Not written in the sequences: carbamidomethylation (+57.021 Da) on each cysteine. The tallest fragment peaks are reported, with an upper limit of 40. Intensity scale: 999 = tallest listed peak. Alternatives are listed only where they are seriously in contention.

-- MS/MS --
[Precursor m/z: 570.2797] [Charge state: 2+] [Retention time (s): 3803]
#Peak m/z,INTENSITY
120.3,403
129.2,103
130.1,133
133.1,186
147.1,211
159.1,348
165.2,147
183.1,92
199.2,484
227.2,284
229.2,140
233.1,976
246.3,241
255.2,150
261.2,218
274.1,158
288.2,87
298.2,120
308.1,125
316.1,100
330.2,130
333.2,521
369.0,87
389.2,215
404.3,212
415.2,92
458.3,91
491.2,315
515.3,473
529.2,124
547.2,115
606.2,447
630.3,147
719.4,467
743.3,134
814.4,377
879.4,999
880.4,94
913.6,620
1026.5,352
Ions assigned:
mz,ion
147.1,y1
333.2,y2
404.3,y3
491.2,y4
246.3,y4++
606.2,y5
719.4,y6
879.4,y7
1026.5,y8
261.2,b2
129.2,y1-H2O
130.1,y1-NH3
316.1,y2-NH3
233.1,a2
120.3,imm. F
159.1,imm. W
880.4,y7 isotope
ID: LFCLDSAWK
Confidence: firm
Mods: only the fixed ones
Chemical formula: C53H78N12O14S
Monoisotopic mass: 1138.5481 Da
Explained intensity: 57%
Bond coverage: 8 of 8
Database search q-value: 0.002
From protein: Alpha-2-macroglobulin (A2M, Q7SIH1)
Location: 1162-1170
Protein's organism: Bos taurus
Residues whose order the peaks leave open: none

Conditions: The sample under study is from Homo sapiens. Conditions of this sample: run type: fraction series; strain: HCCLM3; material: cultured cells; health: hepatocellular carcinoma; medium: DMEM with 10% fetal bovine serum; extract: whole-cell lysate tryptic peptides, high-pH reversed-phase fractionated; fraction: 1. The peptides come from proteins digested with trypsin. Run on Q Exactive HF, fragmented with HCD. The fragment scans are low resolution (about ±0.5 m/z).